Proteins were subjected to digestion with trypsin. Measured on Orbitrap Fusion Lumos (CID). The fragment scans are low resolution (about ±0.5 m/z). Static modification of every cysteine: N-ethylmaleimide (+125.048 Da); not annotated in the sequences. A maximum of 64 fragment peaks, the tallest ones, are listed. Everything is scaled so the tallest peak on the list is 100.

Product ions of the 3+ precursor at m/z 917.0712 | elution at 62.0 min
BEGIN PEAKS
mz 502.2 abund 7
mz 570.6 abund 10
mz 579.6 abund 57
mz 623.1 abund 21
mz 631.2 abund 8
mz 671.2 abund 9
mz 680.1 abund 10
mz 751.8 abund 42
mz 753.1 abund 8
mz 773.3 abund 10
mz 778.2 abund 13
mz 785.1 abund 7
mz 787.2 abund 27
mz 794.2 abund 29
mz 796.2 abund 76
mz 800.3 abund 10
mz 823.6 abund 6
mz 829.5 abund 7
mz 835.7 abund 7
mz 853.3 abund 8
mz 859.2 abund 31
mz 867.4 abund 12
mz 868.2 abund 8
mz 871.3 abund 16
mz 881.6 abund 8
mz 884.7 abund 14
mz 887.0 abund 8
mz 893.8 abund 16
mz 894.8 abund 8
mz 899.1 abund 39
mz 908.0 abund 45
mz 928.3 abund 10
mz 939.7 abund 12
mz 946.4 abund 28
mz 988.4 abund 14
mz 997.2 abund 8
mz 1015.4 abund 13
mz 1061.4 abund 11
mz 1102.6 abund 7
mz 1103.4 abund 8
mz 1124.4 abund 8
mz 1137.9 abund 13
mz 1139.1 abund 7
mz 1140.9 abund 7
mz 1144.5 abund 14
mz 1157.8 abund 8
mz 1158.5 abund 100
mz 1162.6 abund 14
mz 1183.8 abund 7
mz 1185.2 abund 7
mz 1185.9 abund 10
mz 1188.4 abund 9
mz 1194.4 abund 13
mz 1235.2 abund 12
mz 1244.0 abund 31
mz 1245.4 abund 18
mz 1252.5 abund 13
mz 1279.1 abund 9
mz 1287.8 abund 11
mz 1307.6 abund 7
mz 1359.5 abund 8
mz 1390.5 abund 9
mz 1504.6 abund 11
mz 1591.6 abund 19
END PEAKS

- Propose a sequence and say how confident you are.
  {"YVVISHTAGSFCNSPDSCEQQAR": "very strong"}

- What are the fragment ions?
    502.2 y4
  579.6 y9(2+)
  623.1 y10(2+)
  631.2 y5
  671.2 y11-18(2+) or a6
  680.1 y11(2+)
  787.2 b14-18(2+)
  794.2 y12(2+)
  796.2 b14(2+)
  800.3 b7
  853.3 b8-18
  859.2 y6
  871.3 b8
  928.3 b9 or y7-18
  939.7 y15(2+)
  946.4 y7
  1015.4 b10
  1061.4 y8
  1124.4 b19(2+)
  1137.9 y19(2+)
  1144.5 b11-18
  1158.5 y9
  1162.6 b11
  1188.4 b20(2+)
  1194.4 y20(2+)
  1244.0 y21(2+)
  1245.4 y10
  1252.5 b21(2+)
  1279.1 b22-18(2+)
  1287.8 b22(2+)
  1359.5 y11
  1390.5 b12
  1504.6 b13
  1591.6 b14

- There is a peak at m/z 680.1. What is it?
  The identity of the m/z 680.1 peak is y11(2+): the last 11 residues (NSPDSCEQQAR), charge 2+.

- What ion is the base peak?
  Assignment for m/z 1158.5: y9, i.e. the last 9 residues (PDSCEQQAR), charge 1+.

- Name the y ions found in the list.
  y4, y5, y6, y7, y8, y9, y10, y11, y12, y15, y19, y20 and y21.